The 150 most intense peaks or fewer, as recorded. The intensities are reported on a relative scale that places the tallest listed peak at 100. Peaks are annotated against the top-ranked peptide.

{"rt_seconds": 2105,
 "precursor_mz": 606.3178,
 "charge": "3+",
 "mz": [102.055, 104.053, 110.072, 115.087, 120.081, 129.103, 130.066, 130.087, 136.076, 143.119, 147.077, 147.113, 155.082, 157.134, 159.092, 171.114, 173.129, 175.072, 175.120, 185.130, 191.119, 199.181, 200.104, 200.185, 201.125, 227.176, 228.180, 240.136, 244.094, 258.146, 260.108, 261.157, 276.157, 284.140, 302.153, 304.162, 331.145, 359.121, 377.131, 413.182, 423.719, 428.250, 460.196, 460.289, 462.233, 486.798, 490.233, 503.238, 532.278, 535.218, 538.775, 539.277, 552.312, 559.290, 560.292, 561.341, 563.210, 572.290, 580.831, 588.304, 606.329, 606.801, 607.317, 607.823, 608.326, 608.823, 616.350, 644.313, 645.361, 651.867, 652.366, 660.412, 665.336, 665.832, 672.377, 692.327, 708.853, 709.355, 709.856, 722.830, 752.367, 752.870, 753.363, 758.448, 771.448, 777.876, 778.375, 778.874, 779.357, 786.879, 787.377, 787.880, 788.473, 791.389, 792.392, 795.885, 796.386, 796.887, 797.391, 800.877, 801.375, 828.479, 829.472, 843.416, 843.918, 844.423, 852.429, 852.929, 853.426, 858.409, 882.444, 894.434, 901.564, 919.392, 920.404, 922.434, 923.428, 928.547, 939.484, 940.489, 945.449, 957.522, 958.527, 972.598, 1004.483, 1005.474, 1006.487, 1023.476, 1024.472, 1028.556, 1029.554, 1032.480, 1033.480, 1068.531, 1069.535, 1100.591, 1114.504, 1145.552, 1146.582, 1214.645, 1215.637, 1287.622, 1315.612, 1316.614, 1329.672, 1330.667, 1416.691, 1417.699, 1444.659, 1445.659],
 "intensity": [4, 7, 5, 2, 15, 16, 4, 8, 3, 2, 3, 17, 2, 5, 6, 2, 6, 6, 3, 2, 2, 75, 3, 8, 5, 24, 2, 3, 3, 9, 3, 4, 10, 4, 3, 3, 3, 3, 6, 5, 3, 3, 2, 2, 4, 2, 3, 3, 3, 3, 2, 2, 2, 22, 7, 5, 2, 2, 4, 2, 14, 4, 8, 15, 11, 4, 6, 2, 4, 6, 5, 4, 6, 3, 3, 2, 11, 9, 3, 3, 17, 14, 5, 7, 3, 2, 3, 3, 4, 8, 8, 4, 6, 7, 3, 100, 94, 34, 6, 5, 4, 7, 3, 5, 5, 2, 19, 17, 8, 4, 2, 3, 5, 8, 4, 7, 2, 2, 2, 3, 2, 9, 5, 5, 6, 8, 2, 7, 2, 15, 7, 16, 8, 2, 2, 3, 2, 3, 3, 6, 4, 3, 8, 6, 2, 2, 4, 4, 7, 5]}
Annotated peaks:
795.885,y13++
796.386,y13++ iso1
199.181,a2
796.887,y13++ iso2
227.176,b2
559.290,y4
852.429,y14++
147.113,y1
852.929,y14++ iso1
752.367,y12++
129.103,y1-H2O
1028.556,y8
752.870,y12++ iso1
708.853,y11++
276.157,y2
709.355,y11++ iso1
957.522,y7
258.146,y2-H2O
787.377,y13-H2O++ iso1
853.426,y14++ iso2
200.185,a2 iso1
786.879,y13-H2O++
130.087,y1-NH3
1029.554,y8 iso1
560.292,y4 iso1
828.479,y6
159.092,imm. W
797.391,y13++ iso3
377.131,int SSSD
665.336,y10++
173.129,int LS-CO
1214.645,y9
175.072,int SS
201.125,int LS
413.182,int PWE
843.918,y14-H2O++ iso1
843.416,y14-H2O++
958.527,y7 iso1
284.140,int PW
787.880,y13-H2O++ iso2
462.233,y3
102.055,imm. E
130.066,y2-NH3++
1417.699,y11 iso1
1416.691,y11
672.377,y5
147.077,int SS-CO
665.832,y10++ iso1
1145.552,b10
709.856,y11++ iso2
940.489,y7-NH3
1329.672,y10
844.423,y14-H2O++ iso2
1330.667,y10 iso1
228.180,b2 iso1
Proposed peptide: LLSSSDWAERLPWEK (confidence 99%)
Matched intensity: 63%
Bonds covered: 14 of 14
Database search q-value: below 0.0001
Source protein: 6-phosphogluconolactonase (pgl, Q729N7)
Location: 58-72
Organism: Nitratidesulfovibrio vulgaris

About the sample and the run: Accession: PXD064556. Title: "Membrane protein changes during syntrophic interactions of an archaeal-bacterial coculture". The study covers Nitratidesulfovibrio vulgaris str. Hildenborough and Methanococcus maripaludis S2. Sample details: material: whole cells; medium: CCMA medium, anaerobic, 37 °C; time: stationary phase. Enzyme: trypsin. Which instrument and fragmentation? Orbitrap Exploris 480 and HCD.